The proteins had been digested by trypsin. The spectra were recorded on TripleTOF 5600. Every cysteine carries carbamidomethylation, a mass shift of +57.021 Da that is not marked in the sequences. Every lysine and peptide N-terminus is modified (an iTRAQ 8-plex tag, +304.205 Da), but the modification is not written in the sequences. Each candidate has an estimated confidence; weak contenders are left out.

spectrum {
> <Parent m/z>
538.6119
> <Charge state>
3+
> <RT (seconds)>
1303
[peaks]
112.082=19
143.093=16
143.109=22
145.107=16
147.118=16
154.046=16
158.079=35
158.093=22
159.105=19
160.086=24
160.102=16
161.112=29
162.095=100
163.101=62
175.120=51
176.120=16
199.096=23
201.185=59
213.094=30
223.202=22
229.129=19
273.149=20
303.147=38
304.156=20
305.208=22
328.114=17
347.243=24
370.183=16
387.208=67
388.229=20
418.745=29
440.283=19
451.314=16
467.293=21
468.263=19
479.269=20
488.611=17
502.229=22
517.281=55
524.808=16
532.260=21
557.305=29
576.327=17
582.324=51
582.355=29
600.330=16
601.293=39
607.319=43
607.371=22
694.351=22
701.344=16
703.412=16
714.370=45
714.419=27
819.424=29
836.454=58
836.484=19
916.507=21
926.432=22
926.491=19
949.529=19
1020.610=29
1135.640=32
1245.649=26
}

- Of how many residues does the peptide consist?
  Residues: 10.

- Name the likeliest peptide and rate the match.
  YRPDLVDM(ox)ER - 95%

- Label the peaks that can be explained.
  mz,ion
158.093,y1-NH3
175.120,y1
304.156,y2
440.283,a1
502.229,y4-CH4SO
517.281,precursor-CH4SO 3+
524.808,b6 2+
582.324,b7 2+
601.293,y5-CH4SO
703.412,b3-H2O
819.424,b4-NH3
836.454,b4
949.529,b5

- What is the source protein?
  Microtubule actin crosslinking factor 1 (MACF1, A0ABI8AGN4), residues 268 to 277.

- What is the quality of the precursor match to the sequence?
  The error is -2.9 ppm relative to the theoretical m/z of 538.6135.